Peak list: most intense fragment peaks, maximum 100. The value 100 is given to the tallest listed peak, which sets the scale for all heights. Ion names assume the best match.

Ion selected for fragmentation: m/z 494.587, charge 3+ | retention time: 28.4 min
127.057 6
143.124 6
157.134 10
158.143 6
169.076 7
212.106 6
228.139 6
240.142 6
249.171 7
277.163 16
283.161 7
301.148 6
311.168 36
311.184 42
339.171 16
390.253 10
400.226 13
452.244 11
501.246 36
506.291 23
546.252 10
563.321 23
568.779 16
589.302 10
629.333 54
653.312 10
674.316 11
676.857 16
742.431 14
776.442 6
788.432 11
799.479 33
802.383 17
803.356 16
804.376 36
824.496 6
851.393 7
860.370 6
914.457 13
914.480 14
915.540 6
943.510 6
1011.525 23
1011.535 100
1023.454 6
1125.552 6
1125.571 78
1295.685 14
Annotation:
228.139  internal GGI
339.171  b4-H2O
400.226  y6²⁺
501.246  y3
629.333  y4
676.857  y12²⁺
742.431  y5
914.480  y7
1011.525  y8
1125.571  y9
1295.685  y11
Rank 1: EGGINPDGIKYYR [near certain]
Elemental formula: C66H100N18O21
Monoisotopic mass: 1480.7310 Da
Explained intensity: 34%
Bond coverage: 9 of 12
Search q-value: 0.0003
Neutral mass: 1480.739 Da
Stretches of unproven order: G3-I4, Y11-R13

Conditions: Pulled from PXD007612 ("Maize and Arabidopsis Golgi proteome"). Organisms in this study: Arabidopsis thaliana and Zea mays. Enzyme used for proteolysis: trypsin. What were the spectra measured on? TripleTOF 5600.